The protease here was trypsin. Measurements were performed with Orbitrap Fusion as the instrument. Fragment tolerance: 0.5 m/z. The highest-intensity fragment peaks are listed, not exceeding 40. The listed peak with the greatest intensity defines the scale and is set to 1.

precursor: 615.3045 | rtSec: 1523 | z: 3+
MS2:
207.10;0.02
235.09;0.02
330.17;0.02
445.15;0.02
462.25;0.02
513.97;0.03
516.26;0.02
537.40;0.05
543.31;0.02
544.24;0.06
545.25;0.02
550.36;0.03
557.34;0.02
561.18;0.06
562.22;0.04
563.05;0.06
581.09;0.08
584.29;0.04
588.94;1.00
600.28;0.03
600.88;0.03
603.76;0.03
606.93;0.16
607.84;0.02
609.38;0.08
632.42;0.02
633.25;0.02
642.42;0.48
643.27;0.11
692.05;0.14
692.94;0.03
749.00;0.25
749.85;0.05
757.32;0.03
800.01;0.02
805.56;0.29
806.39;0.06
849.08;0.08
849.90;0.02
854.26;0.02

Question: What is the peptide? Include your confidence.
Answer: FSLNVAGEGGHGSGQAEVK 99%

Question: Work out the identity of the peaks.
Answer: y14^2 at 642.42 | y17^2 at 805.56 | y16^2 at 749.00 | y13^2 at 606.93 | y15^2 at 692.05 | y18^2 at 849.08 | b5-NH3 at 544.24 | b5 at 561.18 | y8-H2O at 757.32 | y11^2 at 513.97 | y5-NH3 at 557.34 | a2 at 207.10 | b5-NH3 iso1 at 545.25 | b4-NH3 at 445.15 | b2 at 235.09 | b4 at 462.25 | b6 at 632.42

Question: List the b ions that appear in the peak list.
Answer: b2, b4, b5 and b6.

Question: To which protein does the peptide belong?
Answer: S8 family serine peptidase (PTZ04_15930, A0ABT5US10), residues 509 to 527 (shared; other genes: 1).